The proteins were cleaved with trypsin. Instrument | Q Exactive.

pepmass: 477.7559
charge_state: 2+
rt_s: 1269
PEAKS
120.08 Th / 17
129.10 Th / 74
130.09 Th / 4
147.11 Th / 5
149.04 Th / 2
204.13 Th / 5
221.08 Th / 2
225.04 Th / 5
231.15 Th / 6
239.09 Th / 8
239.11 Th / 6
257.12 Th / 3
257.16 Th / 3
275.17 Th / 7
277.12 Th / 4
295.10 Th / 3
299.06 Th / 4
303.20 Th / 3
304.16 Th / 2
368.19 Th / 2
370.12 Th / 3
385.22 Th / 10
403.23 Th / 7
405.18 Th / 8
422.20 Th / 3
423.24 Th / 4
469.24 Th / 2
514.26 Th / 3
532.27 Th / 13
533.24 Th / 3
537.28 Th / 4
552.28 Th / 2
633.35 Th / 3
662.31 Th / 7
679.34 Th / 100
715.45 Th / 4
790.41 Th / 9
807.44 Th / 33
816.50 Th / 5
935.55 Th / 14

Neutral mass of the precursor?
It comes to 953.497 Da, via (m/z − 1.00728) × 2.

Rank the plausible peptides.
FKFEQQK
ID confidence: near certain
Other contenders: none

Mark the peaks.
147.11 -> y(1), 275.17 -> y(2), 403.23 -> y(3), 532.27 -> y(4), 679.34 -> y(5), 807.44 -> y(6), 423.24 -> b(3), 552.28 -> b(4), 129.10 -> y(1)-H2O, 130.09 -> y(1)-NH3, 257.16 -> y(2)-H2O, 385.22 -> y(3)-H2O, 514.26 -> y(4)-H2O, 662.31 -> y(5)-NH3, 790.41 -> y(6)-NH3, 469.24 -> parent-NH3^2, 257.12 -> internal-QQ, 277.12 -> internal-FE, 405.18 -> internal-FEQ, 533.24 -> internal-FEQQ, 120.08 -> Imm-F

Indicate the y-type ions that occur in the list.
y1, y2, y3, y4, y5 and y6.

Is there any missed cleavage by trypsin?
No cut occurred after K2, so the count is 1.

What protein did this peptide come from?
Translation initiation factor IF-3 (infC, P65139), residues 69 to 75.